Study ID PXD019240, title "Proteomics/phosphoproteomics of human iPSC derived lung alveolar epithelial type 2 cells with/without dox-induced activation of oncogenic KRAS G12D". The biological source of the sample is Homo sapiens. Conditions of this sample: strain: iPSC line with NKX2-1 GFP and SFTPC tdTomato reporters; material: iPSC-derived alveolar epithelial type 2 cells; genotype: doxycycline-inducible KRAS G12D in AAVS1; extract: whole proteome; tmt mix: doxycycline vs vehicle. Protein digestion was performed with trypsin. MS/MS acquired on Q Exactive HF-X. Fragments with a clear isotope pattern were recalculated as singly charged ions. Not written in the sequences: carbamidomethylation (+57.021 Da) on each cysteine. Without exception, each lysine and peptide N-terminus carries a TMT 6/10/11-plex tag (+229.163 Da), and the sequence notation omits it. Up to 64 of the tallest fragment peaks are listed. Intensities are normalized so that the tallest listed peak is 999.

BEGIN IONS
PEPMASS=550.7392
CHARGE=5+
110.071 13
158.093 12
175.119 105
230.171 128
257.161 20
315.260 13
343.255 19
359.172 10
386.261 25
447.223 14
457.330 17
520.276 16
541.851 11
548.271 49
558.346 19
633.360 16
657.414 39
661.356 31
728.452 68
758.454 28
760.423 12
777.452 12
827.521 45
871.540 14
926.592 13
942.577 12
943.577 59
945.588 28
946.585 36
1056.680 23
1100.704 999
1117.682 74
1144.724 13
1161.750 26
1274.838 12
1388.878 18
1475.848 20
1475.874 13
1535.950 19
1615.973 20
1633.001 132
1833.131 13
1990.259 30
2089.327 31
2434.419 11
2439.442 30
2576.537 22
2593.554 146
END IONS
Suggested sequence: GCTIVKPFNLSQGKKR
Posterior probability: 99%
Modifications: only the fixed ones
Elemental formula: C112[13C]16H217N29[15N]4O30S
Calculated mass: 2748.6608 Da
Precursor mass error: -0.4 ppm
Share of listed intensity explained: 31%
Organism: Homo sapiens
Observed mass: 2748.660 Da
Peak labels: 158.093 = y1-NH3+; 175.119 = y1+; 230.171 = intact tag; 359.172 = PFN internal; 447.223 = b2+; 520.276 = a3+; 548.271 = b3+; 633.360 = a4+; 661.356 = b4+; 760.423 = b5+; 1117.682 = b6+; 1144.724 = y6-NH3+; 1161.750 = y6+; 1274.838 = y7+; 1388.878 = y8+; 1475.848 = b9+; 1535.950 = y9+; 1615.973 = y10-NH3+; 1633.001 = y10+; 1990.259 = y11+; 2089.327 = y12+